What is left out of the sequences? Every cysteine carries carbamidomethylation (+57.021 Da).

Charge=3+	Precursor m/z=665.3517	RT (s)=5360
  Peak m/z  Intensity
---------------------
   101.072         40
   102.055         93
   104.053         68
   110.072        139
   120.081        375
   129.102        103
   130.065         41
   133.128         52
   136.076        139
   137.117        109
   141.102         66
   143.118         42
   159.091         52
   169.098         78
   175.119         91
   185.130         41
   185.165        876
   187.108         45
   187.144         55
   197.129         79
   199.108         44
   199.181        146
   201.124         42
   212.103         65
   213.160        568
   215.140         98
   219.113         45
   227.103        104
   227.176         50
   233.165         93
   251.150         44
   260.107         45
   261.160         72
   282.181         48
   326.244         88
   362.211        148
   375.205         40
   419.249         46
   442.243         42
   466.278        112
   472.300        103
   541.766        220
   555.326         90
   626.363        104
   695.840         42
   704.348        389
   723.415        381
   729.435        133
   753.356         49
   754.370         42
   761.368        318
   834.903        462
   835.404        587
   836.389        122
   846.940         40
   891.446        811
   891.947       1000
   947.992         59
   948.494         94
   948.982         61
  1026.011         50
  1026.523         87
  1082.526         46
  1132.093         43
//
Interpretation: VILFNPLDACRFELMR
Conf.: firm
PTMs: only the fixed ones
Protein: Stonin-2 (STON2, Q8WXE9)
Peak assignments: 102.055 (immonium E) | 104.053 (immonium M) | 120.081 (immonium F) | 175.119 (y1) | 185.165 (a2) | 199.181 (internal IL-CO) | 212.103 (internal NP) | 213.160 (b2) | 227.176 (internal IL) | 233.165 (internal LF-CO) | 261.160 (internal LF) | 326.244 (b3) | 375.205 (internal LFN) | 419.249 (y3) | 541.766 (y8^2) | 695.840 (y11-NH3^2) | 704.348 (y11^2) | 761.368 (y12^2) | 834.903 (y13^2) | 835.404 (y13^2 13C) | 891.446 (y14^2) | 891.947 (y14^2 13C) | 947.992 (y15^2) | 948.494 (y15^2 13C) | 1082.526 (y8)

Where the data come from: The origin of the sample is Homo sapiens. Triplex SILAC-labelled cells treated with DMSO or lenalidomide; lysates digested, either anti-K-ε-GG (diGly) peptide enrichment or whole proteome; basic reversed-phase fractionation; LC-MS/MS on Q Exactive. Recorded for this sample: extract: whole proteome; method: triplex SILAC (light/medium/heavy), basic reversed-phase fractionation, Q Exactive; silac mix: light DMSO, medium lenalidomide 1 uM, heavy lenalidomide 10 uM; fraction: 10. The enzyme used for digestion was trypsin. These are HCD spectra.